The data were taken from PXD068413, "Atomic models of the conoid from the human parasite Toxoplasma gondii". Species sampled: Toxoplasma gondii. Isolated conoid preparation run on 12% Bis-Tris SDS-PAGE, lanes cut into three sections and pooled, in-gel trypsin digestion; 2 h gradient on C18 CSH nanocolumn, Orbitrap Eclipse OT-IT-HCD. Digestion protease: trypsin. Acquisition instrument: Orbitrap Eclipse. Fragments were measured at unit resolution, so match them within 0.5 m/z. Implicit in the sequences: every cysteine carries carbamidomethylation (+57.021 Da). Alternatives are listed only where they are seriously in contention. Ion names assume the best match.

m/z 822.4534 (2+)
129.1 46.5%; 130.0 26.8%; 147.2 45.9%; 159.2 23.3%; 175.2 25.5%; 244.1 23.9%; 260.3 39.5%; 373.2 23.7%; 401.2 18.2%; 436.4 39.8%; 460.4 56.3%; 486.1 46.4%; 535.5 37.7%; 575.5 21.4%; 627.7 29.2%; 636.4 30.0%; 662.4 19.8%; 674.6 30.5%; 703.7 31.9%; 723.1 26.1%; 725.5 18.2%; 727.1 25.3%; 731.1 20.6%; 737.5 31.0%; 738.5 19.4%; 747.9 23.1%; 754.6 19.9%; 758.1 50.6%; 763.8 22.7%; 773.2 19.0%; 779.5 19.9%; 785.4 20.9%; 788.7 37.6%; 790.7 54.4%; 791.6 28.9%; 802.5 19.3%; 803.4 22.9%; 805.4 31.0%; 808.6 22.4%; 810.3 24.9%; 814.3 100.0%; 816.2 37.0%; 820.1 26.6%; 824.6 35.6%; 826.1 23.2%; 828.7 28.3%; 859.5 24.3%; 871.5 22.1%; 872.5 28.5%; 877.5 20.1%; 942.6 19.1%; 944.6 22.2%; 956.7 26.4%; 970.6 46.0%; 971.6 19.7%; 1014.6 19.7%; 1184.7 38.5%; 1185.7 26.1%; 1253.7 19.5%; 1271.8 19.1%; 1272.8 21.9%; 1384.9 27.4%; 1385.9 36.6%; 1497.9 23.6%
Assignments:
y1 +K	147.2
y2 +L	260.3
y4 +SL	460.4
y5 +D	575.5
y6 +V	674.6
y12	1271.8
b2 +SR	244.1
b3 +E	373.2
b8	871.5
b8²⁺	436.4
b9 +V	970.6
b10²⁺ +V	535.5
b11 +D	1184.7
b13 +SL	1384.9
b14 +L	1497.9
y1-H2O	129.1
b12-H2O	1253.7
a9	942.6
y12²⁺ or b12²⁺	636.4
b9 13C	971.6
b11 13C	1185.7
Rank 1: SREEVAQAVVDSLLK (0.99)
Molecular formula: C70H122N20O25
Precursor mass error: +2.0 ppm
Share of listed intensity explained: 35%
Bond coverage: 8 of 14
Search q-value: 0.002
Protein: Uncharacterized protein (TGME49_221870, S8GJI9)
Protein positions: 775-789
Species: Toxoplasma gondii
Measured neutral mass: 1642.892 Da